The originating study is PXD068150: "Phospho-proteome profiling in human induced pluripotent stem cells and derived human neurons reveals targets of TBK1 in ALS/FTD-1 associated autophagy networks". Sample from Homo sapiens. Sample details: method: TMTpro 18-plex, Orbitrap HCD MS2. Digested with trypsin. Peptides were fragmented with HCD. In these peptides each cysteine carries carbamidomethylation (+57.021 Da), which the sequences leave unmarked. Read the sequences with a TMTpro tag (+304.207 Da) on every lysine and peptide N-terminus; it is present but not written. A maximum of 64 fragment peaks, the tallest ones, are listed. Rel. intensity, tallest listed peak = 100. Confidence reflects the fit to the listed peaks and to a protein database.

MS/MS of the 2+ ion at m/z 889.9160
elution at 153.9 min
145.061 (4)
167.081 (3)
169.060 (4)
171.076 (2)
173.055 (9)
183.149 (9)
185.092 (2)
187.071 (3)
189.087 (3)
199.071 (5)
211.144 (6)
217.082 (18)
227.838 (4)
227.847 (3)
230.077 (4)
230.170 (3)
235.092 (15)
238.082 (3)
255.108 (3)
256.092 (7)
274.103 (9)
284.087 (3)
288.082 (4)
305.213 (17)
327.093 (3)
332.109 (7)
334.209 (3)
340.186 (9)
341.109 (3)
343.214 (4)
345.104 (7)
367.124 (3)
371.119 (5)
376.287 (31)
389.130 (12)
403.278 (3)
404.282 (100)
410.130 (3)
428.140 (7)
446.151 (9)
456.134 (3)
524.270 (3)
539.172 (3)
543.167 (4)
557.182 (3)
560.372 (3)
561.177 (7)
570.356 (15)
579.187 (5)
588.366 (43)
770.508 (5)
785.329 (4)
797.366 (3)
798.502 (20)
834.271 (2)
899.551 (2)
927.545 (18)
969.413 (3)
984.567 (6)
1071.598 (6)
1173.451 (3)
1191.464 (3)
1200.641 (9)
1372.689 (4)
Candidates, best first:
1) VPSPLEGSEGDGDTD - confident
Chemical formula: C67[13C]7H116N16[15N]2O32
Precursor mass error: -0.2 ppm
Explained intensity: 82%
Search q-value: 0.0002
From protein: Pseudouridylate synthase 1 homolog (PUS1, Q9Y606)
Location: 413-427
Organism: Homo sapiens
Explained peaks:
mz,ion
235.092,y2+
579.187,y6+
1191.464,y12+
404.282,b1+
588.366,b3+
798.502,b5+
927.545,b6+
984.567,b7+
1071.598,b8+
1200.641,b9+
1372.689,b11+
217.082,y2-H2O+
332.109,y3-H2O+
389.130,y4-H2O+
561.177,y6-H2O+
834.271,y9-H2O+
1173.451,y12-H2O+
570.356,b3-H2O+
376.287,a1+
560.372,a3+
770.508,a5+
899.551,a6+
145.061,internal-GS
167.081,internal-PS-H2O
169.060,internal-EG-H2O
173.055,internal-GD
183.149,internal-PL-CO
185.092,internal-PS
187.071,internal-EG
211.144,internal-PL
230.077,internal-GDG
256.092,internal-EGS-H2O
274.103,internal-EGS
288.082,internal-DGD
340.186,internal-PLE
345.104,internal-GDGD
524.270,internal-PSPLE
305.213,intact tag